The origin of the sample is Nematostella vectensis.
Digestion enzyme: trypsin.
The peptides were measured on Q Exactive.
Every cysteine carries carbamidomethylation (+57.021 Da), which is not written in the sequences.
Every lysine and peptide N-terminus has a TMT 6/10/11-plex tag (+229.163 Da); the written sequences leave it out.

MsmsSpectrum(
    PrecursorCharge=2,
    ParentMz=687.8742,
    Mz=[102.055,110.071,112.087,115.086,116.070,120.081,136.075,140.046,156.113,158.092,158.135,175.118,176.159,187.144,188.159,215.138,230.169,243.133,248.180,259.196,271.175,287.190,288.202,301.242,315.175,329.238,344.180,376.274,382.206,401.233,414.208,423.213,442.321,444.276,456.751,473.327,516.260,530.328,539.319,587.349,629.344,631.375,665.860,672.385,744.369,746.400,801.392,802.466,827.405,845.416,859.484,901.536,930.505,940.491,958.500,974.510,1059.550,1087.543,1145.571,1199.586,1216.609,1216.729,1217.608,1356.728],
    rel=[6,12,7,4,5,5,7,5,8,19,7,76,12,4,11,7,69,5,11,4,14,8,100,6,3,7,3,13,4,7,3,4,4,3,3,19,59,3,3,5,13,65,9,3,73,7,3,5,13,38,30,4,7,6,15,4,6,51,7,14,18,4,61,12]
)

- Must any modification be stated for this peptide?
  No, none to report.

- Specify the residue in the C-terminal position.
  R = arginine.

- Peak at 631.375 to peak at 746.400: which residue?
  Taking the difference yields 115.025, in agreement with aspartate (D), residue mass 115.027.

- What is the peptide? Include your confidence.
  GNDIDTIEIR
Estimated probability: 99%

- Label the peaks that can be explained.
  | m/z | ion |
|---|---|
| 102.055 | E immonium |
| 112.087 | R-NH3 immonium |
| 158.092 | y1-NH3 |
| 175.118 | y1 |
| 187.144 | int TI-CO |
| 215.138 | int TI |
| 230.169 | whole tag |
| 243.133 | int IE |
| 259.196 | a1 |
| 271.175 | y2-NH3 |
| 287.190 | b1 |
| 288.202 | y2 |
| 344.180 | int TIE |
| 401.233 | b2 |
| 516.260 | b3 |
| 530.328 | y4 |
| 629.344 | b4 |
| 631.375 | y5 |
| 744.369 | b5 |
| 746.400 | y6 |
| 827.405 | b6-H2O |
| 845.416 | b6 |
| 859.484 | y7 |
| 930.505 | a7 |
| 940.491 | b7-H2O |
| 958.500 | b7 |
| 974.510 | y8 |
| 1059.550 | a8 |
| 1087.543 | b8 |